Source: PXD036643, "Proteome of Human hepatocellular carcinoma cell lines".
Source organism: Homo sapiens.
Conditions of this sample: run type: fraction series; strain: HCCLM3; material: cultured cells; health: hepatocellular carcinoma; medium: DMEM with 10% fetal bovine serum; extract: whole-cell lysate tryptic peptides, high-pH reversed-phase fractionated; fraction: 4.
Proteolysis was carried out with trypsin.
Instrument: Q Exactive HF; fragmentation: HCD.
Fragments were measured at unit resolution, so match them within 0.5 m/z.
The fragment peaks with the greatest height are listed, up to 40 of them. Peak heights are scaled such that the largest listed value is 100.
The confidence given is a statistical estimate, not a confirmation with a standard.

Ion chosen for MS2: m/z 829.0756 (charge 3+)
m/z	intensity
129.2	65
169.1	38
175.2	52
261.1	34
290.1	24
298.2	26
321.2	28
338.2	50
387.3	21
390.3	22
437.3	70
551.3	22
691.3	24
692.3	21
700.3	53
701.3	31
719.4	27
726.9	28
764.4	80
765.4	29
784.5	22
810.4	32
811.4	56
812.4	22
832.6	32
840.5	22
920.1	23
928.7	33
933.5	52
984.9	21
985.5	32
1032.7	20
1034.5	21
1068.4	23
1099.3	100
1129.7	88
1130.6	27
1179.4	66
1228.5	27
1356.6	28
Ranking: no peptide assigned
Measured neutral mass: 2484.205 Da